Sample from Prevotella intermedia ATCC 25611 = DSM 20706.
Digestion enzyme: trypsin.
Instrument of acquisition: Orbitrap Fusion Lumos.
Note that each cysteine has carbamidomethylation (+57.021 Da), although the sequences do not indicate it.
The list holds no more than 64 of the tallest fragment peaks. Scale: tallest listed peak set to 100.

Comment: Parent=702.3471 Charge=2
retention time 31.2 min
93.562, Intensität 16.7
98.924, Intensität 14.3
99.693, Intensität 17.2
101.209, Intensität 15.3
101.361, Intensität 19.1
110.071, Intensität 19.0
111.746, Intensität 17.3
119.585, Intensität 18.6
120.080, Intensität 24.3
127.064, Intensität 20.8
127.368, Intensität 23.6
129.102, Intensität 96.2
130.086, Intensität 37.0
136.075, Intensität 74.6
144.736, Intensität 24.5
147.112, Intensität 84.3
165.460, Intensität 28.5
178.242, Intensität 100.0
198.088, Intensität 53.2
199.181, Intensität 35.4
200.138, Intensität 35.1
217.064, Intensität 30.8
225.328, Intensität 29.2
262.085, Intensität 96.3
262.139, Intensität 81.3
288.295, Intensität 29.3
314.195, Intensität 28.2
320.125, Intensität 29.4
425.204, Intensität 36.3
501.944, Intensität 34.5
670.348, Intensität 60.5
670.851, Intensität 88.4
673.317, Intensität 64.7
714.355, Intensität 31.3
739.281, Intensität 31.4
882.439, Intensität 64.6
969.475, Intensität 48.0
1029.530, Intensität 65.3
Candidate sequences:
1) M[Oxidation]NIDKLTFYDK: 99%
PTMs: oxidation on M1 | Chemical formula: C63H98N14O20S | Calculated monoisotopic mass: 1402.6803 Da | Precursor mass error: -0.4 ppm | Bond coverage: 6 of 10 | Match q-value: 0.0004 | Residues the ladder does not order: M1-N2, D4-L6, T7-F8
Explained peaks: b2 at 262.085; y1-H2O at 129.102; p-CH4SO++ M+1 at 670.851; y1 at 147.112; y2 at 262.139; imm(Y) at 136.075; y8 at 1029.530; y5 at 673.317; p-CH4SO++ at 670.348; b2-CH4SO at 198.088; y1-NH3 at 130.086; y3 at 425.204; b6-NH3 at 714.355; imm(F) at 120.080